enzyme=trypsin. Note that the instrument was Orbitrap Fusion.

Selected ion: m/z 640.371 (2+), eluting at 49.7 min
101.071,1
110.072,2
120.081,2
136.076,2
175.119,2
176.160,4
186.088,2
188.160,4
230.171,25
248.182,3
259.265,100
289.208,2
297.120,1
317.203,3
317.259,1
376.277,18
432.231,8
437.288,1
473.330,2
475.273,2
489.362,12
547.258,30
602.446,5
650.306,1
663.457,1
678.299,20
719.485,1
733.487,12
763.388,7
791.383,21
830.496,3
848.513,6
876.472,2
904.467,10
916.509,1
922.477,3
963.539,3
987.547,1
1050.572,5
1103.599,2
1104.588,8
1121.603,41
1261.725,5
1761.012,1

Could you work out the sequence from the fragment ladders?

Neutral precursor mass: 1278.727 Da, from m/z 640.371 at charge 2+.

Take water plus a proton (19.018) as the start and read the y series from the C-terminus:
y1 376.277: +357.259 = K(+229.16)
y2 489.362: +113.085 = L/I
y3 602.446: +113.084 = L/I
y4 733.487: +131.041 = M
y5 848.513: +115.026 = D
y6 963.539: +115.026 = D
Taking the last y ion from MH+ leaves 316.20 = S with the terminal +229.16

Series: b; read from: N-terminus; start: a proton (1.007):
b1 317.203: +316.196 = S with the terminal +229.16
b2 432.231: +115.028 = D
b3 547.258: +115.027 = D
b4 678.299: +131.041 = M
b5 791.383: +113.084 = L/I
b6 904.467: +113.084 = L/I
Delta (MH+ - H2O - last b): 357.26 = K(+229.16)

Peptide matched to the spectrum: (tmt)-SDDMIIK(tmt), computed mass 1278.726 Da. Note that the steps do not separate L from I.

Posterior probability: 0.99
Assignments: 376.28 is y(1)+, 489.36 is y(2)+, 602.45 is y(3)+, 733.49 is y(4)+, 848.51 is y(5)+, 963.54 is y(6)+, 317.20 is b(1)+, 432.23 is b(2)+, 547.26 is b(3)+, 678.30 is b(4)+, 791.38 is b(5)+, 904.47 is b(6)+, 830.50 is y(5)-H2O+, 289.21 is a(1)+, 650.31 is a(4)+, 763.39 is a(5)+, 876.47 is a(6)+, 230.17 is tag ion